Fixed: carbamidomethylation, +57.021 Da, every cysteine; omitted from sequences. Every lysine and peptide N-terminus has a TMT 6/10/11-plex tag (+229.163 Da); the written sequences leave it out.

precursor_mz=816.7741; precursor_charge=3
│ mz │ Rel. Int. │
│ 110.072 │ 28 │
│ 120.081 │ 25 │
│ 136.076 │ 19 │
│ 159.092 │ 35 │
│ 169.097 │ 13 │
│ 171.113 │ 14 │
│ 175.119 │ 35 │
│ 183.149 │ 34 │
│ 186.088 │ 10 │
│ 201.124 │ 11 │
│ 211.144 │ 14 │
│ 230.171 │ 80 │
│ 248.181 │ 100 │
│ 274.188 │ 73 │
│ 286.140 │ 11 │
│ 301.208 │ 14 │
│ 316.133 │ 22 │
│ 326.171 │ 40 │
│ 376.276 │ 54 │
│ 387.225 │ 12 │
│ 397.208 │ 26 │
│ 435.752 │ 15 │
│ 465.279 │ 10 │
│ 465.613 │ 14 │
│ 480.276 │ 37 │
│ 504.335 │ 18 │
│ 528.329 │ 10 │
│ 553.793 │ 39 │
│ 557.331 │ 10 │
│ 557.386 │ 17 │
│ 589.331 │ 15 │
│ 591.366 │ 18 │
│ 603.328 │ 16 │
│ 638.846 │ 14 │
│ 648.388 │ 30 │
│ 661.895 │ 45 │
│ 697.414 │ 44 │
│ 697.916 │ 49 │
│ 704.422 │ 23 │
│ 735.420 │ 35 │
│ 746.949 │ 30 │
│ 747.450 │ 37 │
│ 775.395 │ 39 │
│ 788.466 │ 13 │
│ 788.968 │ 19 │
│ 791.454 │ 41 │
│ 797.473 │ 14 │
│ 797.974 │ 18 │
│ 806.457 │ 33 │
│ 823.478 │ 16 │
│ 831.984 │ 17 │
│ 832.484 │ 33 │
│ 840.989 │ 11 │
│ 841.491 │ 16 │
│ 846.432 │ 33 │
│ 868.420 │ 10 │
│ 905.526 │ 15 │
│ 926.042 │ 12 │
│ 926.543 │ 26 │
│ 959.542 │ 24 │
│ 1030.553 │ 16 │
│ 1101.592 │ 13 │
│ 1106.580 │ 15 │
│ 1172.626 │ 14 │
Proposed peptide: TLLM[+15.9949]SPAM[+15.9949]VAAAAIAGEVTDVR (99%)
Molecular formula: C102[13C]4H183N26[15N]O34S2; Theoretical neutral mass: 2447.2967 Da; Mass error: +1.5 ppm; Cleavages seen: 13 of 21; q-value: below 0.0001
Marked peaks: 175.119 y1; 230.171 cleaved tag; 274.188 y2; 286.140 GEV internal; 316.133 PAM[+15.9949] internal; 557.386 b3; 589.331 y5; 704.422 b4; 775.395 y7; 791.454 b5; 846.432 y8; 959.542 b7; 1030.553 y10; 1101.592 y11; 1106.580 b8; 1172.626 y12

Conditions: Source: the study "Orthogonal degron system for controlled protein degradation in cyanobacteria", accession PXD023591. In terms of species, the sample is from Synechococcus elongatus PCC 7942 = FACHB-805. Recorded for this sample: strain: PCC 7942; method: TMT labelling, nanoLC-MS/MS Q Exactive HF-X, HCD DDA; mixed conditions: uninduced, 2 h induced, 4 h induced degron system (3 replicates each). The proteins had been digested by trypsin.